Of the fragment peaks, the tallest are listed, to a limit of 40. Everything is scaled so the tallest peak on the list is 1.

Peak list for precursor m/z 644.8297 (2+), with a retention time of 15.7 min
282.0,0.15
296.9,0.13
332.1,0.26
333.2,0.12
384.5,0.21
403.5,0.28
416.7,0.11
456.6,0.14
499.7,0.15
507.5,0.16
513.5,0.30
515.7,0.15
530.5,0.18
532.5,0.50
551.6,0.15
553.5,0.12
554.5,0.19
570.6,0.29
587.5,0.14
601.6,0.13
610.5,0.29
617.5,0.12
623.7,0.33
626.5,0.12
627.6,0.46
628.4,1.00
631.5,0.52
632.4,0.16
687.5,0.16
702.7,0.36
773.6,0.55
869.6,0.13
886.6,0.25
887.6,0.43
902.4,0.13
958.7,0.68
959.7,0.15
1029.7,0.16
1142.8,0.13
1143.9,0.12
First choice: STAAANAAVEAANK
Confidence in the match: 99%
Close rivals: none in contention
Mods: none
Calculated mass: 1287.6419 Da
Error: +2.3 ppm
Matched intensity: 47%
Protein: Secreted protein (SLIV_05455, A0ABN4DNC0)
Protein's organism: Streptomyces lividans
Stretches of unproven order: T2-A3, A11-N13
Annotation:
* 403.5 = y4
* 532.5 = y5
* 631.5 = y6
* 702.7 = y7
* 773.6 = y8
* 887.6 = y9
* 958.7 = y10
* 1029.7 = y11
* 515.7 = y11++
* 601.6 = y13++
* 587.5 = b7
* 886.6 = b10
* 1142.8 = b13
* 869.6 = b10-NH3 or y9-H2O
* 632.4 = y6 13C
* 959.7 = y10 13C

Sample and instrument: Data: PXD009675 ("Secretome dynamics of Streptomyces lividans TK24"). The sample derives from Streptomyces lividans TK24. Recorded for this sample: strain: TK24; material: culture supernatant (secretome); medium: minimal medium; time: late-log exponential phase; method: in-solution digestion. Digested with trypsin. The spectra were recorded with CID fragmentation. Low-resolution MS/MS; allow 0.5 m/z on fragment masses.